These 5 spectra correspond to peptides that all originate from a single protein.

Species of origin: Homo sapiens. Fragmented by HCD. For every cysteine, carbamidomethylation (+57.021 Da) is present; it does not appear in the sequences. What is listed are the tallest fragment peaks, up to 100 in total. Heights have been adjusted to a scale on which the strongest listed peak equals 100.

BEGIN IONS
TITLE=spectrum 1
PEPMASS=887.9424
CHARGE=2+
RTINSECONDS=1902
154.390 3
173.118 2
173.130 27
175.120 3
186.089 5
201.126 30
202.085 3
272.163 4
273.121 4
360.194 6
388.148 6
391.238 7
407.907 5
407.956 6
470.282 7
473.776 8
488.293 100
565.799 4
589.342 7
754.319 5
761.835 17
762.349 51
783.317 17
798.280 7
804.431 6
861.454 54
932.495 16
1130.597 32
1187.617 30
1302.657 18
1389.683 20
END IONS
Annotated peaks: 488.29 is y_4, 861.45 is y_8, 1130.60 is y_11, 201.13 is b_2, 1187.62 is y_12, 173.13 is a_2, 1389.68 is y_14, 1302.66 is y_13, 932.50 is y_9, 391.24 is y_3, 470.28 is y_4-H2O, 589.34 is y_5, 388.15 is internal-ANSD, 804.43 is y_7, 186.09 is internal-AN, 272.16 is b_3, 565.80 is y_11 2+, 273.12 is internal-ANS, 202.09 is internal-NS
Likeliest peptide: SIANSDGPTAGSQTPPFK
P(correct): 0.99
Lower-ranked matches: none

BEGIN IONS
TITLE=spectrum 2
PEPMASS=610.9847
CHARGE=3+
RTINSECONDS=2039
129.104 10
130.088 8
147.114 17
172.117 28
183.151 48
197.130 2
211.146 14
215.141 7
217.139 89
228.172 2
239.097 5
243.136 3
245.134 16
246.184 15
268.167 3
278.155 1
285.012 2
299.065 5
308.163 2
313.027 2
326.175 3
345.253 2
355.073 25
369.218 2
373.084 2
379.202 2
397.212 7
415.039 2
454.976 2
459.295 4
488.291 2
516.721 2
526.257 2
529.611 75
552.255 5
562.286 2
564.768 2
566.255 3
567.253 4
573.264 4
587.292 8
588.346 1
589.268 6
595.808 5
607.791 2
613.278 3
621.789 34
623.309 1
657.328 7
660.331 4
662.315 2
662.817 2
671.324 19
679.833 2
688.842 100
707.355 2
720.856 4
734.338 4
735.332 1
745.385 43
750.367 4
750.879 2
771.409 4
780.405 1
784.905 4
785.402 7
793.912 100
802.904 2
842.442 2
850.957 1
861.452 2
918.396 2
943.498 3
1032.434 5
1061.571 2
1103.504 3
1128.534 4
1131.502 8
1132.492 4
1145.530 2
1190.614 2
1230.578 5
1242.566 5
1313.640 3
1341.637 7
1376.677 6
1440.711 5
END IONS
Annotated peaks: 688.84 is y_12 2+, 793.91 is y_14 2+, 217.14 is a_2, 529.61 is y_14 3+, 183.15 is internal-IP-CO, 745.39 is y_13 2+, 147.11 is y_1, 245.13 is b_2, 246.18 is y_2, 211.15 is internal-IP, 129.10 is y_1-H2O, 587.29 is y_10-NH3 2+, 130.09 is y_1-NH3, 397.21 is internal-PIGE, 785.40 is y_14-NH3 2+, 1376.68 is y_12, 595.81 is y_10 2+, 784.91 is y_14-H2O 2+, 660.33 is y_11 2+, 459.30 is y_4, 268.17 is internal-PIG, 1061.57 is y_9, 679.83 is y_12-H2O 2+, 228.17 is y_2-H2O, 526.26 is internal-PIGEE, 1190.61 is y_10, 345.25 is y_3, 588.35 is y_5, 735.33 is b_13-NH3 2+
Likeliest peptide: MIPIGEESTREENVVK
P(correct): 0.99
Lower-ranked matches: none

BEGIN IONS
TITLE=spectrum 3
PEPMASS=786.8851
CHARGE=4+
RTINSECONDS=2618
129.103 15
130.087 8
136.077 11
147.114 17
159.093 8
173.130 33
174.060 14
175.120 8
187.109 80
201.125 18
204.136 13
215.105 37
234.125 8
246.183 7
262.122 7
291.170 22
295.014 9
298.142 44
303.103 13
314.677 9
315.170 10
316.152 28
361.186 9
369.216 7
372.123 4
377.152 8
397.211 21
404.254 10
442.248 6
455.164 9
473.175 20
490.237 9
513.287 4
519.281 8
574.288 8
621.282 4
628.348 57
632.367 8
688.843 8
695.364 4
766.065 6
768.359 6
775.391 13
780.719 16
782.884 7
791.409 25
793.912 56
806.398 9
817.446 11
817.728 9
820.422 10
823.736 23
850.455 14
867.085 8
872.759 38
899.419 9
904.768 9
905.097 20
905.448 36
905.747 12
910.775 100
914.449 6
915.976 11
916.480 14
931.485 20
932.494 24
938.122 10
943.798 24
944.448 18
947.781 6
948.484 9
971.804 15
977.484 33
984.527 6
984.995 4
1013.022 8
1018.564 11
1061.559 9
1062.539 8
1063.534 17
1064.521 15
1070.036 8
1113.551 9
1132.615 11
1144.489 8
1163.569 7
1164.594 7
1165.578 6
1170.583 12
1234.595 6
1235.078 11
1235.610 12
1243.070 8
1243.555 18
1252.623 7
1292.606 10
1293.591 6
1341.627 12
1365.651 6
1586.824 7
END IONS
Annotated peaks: 910.78 is y_24 3+, 187.11 is a_2, 793.91 is y_14 2+, 298.14 is b_3-H2O, 872.76 is y_23 3+, 215.11 is b_2, 173.13 is y_3 2+, 977.48 is y_26 3+, 316.15 is b_3, 943.80 is y_25 3+, 823.74 is y_22 3+, 397.21 is b_4-H2O, 201.13 is internal-VT, 147.11 is y_1, 780.72 is y_21 3+, 129.10 is y_1-H2O, 916.48 is y_16 2+ iso1, 850.46 is y_15 2+, 1170.58 is y_21 2+, 915.98 is y_16 2+, 315.17 is internal-TVN, 1061.56 is y_9, 1113.55 is y_20 2+, 490.24 is internal-VNFE, 130.09 is y_1-NH3, 1013.02 is y_18 2+, 1070.04 is y_19 2+, 688.84 is y_12 2+, 234.13 is internal-NF-CO, 246.18 is y_2, 1586.82 is y_14, 262.12 is internal-NF, 1365.65 is y_24 2+
Likeliest peptide: DVTVNFENSNGHMIPIGEESTREENVVK
P(correct): 0.99
Lower-ranked matches: none

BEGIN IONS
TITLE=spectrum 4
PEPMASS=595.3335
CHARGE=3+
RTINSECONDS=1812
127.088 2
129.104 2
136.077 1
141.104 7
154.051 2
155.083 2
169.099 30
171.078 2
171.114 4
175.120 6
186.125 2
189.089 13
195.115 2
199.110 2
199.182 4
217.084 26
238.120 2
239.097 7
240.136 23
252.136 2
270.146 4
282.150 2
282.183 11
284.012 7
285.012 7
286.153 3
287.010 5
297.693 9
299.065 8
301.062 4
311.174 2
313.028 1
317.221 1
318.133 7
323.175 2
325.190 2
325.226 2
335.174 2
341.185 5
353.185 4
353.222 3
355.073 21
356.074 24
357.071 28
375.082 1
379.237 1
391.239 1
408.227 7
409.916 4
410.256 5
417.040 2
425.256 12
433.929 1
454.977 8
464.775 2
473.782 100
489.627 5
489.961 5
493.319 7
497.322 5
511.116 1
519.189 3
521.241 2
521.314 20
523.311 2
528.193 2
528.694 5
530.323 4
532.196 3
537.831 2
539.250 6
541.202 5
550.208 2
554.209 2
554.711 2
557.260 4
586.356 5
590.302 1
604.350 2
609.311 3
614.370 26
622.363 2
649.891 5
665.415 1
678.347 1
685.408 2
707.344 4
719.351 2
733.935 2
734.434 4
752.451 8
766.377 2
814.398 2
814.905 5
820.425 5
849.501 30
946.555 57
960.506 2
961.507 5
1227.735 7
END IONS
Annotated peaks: 473.78 is y_9 2+, 946.56 is y_9, 849.50 is y_8, 169.10 is internal-PA, 614.37 is y_12 2+, 217.08 is b_2, 240.14 is internal-PAA, 521.31 is y_10-H2O 2+, 189.09 is a_2, 425.26 is y_8 2+, 282.18 is internal-PAL, 297.69 is y_5 2+, 752.45 is y_7, 408.23 is internal-PAAPA, 318.13 is b_3, 1227.74 is y_12, 141.10 is internal-PA-CO, 539.25 is b_6-H2O, 175.12 is y_1, 497.32 is y_4, 489.96 is y_15 3+ iso1, 820.43 is b_9-H2O, 489.63 is y_15 3+, 649.89 is y_13 2+, 341.19 is internal-TPAA, 734.43 is y_7-H2O, 171.11 is internal-TP-CO, 557.26 is b_6, 530.32 is y_10 2+, 707.34 is b_8-H2O, 353.19 is internal-PPSA, 270.15 is internal-TPA, 353.22 is internal-APAL, 733.94 is y_15 2+, 523.31 is y_16 3+, 685.41 is y_14 2+, 252.14 is internal-TPA-H2O, 464.78 is y_9-H2O 2+, 195.12 is internal-PP, 282.15 is internal-PPS, 199.11 is internal-TP, 311.17 is internal-AAPA, 379.24 is internal-PALP, 665.42 is y_6
Likeliest peptide: SETPAAPALPPSAPPKPR
P(correct): 0.99
Lower-ranked matches: none

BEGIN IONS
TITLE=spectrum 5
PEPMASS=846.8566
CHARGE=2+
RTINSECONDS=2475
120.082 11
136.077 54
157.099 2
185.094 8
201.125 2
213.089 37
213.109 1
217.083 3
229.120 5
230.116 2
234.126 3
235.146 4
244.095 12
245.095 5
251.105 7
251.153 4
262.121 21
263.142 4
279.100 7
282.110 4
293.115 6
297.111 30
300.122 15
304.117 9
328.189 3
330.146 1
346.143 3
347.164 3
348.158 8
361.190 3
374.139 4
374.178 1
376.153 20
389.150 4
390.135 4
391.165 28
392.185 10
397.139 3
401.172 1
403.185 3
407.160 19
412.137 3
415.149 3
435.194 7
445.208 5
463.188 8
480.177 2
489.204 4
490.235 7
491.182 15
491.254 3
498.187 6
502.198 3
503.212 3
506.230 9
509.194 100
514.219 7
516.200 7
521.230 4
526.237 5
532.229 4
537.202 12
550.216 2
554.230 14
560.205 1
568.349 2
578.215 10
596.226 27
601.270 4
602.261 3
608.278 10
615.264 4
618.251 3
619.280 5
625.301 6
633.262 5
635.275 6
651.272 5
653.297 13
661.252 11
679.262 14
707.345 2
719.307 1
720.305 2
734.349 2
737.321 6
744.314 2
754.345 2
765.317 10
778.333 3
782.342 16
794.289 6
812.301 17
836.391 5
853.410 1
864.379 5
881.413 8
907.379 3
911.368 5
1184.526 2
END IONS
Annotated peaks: 509.19 is y_4, 136.08 is Y immonium, 213.09 is internal-PD, 297.11 is y_2, 391.17 is b_3, 596.23 is y_5, 262.12 is b_2, 376.15 is internal-PDY, 407.16 is internal-NEY, 812.30 is y_7, 782.34 is b_6, 300.12 is internal-DSP, 491.18 is y_4-H2O, 554.23 is b_4, 653.30 is b_5, 537.20 is b_4-NH3, 244.10 is internal-NE, 120.08 is F immonium, 578.22 is y_5-H2O, 765.32 is b_6-NH3, 392.19 is internal-EYV, 304.12 is internal-TDS, 506.23 is internal-NEYV, 881.41 is b_7, 185.09 is internal-SP, 463.19 is internal-SPDY, 279.10 is y_2-H2O, 794.29 is y_7-H2O, 293.12 is internal-EY, 625.30 is a_5, 245.10 is b_2-NH3, 526.24 is a_4, 864.38 is b_7-NH3, 229.12 is internal-VE, 911.37 is y_8, 282.11 is internal-DSP-H2O, 235.15 is internal-YV-CO, 263.14 is internal-YV, 374.14 is b_3-NH3, 521.23 is internal-EYVE, 389.15 is internal-NEY-H2O, 234.13 is a_2, 412.14 is y_3, 415.15 is internal-DSPD, 403.19 is internal-VTDS, 491.25 is internal-YVEV, 328.19 is internal-VEV, 217.08 is internal-TD, 157.10 is internal-SP-CO, 754.35 is a_6, 1184.53 is b_10, 201.13 is internal-VT, 401.17 is internal-TDSP
Likeliest peptide: FNEYVEVTDSPDYD
P(correct): 0.99
Lower-ranked matches: none

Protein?
Phosphatase and actin regulator 2 (PHACTR2, O75167).

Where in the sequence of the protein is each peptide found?
SIANSDGPTAGSQTPPFK (12-29), DVTVNFENSNGHMIPIGEESTREENVVK (90-117), MIPIGEESTREENVVK (102-117), SETPAAPALPPSAPPKPR (147-164), FNEYVEVTDSPDYD (576-589).

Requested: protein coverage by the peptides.
A total of 78 of 634 residues (12%).